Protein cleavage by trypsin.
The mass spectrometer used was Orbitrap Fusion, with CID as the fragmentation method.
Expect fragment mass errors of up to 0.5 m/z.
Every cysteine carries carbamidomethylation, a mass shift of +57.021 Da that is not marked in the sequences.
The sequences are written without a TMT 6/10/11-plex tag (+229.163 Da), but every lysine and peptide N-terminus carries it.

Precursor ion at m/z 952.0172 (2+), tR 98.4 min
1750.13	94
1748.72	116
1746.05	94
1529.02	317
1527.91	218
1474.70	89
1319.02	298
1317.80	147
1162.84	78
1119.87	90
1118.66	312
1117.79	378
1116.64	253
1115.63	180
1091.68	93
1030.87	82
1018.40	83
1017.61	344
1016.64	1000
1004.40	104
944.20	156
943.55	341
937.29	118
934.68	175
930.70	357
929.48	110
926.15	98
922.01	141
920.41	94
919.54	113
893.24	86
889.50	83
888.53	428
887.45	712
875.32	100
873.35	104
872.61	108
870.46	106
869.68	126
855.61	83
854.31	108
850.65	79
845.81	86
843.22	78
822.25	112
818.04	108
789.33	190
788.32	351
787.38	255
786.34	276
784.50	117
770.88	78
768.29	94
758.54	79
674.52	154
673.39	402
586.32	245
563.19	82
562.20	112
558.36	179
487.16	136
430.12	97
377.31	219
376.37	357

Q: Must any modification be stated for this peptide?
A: No, none to report.

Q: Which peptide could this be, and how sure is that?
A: AEGVSLTPMPEADK
P(correct): 0.99

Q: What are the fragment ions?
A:
376.37	y1 +K
562.20	y3 +AD
788.32	y5 +PE
919.54	y6 +M
1016.64	y7 +P
1117.79	y8 +T
1317.80	y10 +SL
430.12	b2 +AE
487.16	b3 +G
586.32	b4 +V
673.39	b5 +S
786.34	b6 +L
887.45	b7 +T
1115.63	b9 +PM
1527.91	b13
768.29	b6-18
558.36	a4
758.54	a6
674.52	b5 isotope
789.33	y5 isotope
888.53	b7 isotope
1017.61	y7 isotope
1118.66	y8 isotope

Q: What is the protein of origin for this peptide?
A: Succinate-semialdehyde dehydrogenase, mitochondrial (PAPYR_1330, A0ABQ8UZC9), residues 379 to 392; the same sequence is also encoded elsewhere (other genes: 1).